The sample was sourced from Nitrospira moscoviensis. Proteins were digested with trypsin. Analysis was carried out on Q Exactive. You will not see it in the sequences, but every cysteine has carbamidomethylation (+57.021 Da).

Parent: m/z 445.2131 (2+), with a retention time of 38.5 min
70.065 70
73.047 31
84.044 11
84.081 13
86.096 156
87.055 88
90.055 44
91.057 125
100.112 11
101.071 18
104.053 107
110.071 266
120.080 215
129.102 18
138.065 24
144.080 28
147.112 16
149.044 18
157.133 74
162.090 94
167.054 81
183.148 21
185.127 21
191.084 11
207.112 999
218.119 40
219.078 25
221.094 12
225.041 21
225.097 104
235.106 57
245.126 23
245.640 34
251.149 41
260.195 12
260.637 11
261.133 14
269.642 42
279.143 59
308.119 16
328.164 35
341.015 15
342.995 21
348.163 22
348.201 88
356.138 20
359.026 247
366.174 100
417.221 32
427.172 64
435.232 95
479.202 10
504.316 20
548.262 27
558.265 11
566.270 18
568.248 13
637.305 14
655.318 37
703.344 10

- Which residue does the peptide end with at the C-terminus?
  The residue is alanine (A).

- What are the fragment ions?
  90.055 is y1 +A, 221.094 is y2 +M, 558.265 is y5 +IHS, 655.318 is y6 +P, 328.164 is y6(2+), 235.106 is b2 +SF, 427.172 is y4-H2O, 637.305 is y6-H2O, 207.112 is a2, 191.084 is internal SM-CO, 219.078 is internal SM, 225.097 is internal HS, 245.126 is internal FP, 251.149 is internal IH, 348.201 is internal PIH, 356.138 is internal HSM, 435.232 is internal PIHS, 566.270 is internal PIHSM, 70.065 is P immonium, 86.096 is L/I immonium, 104.053 is M immonium, 110.071 is H immonium, 120.080 is F immonium

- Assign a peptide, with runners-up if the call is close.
  SFPIHSMA [very likely]

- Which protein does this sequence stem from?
  Putative nitrate ABC transporter, nitrate binding protein NrtA (NITMOv2_1271, A0A0K2GA00), residues 451 to 458.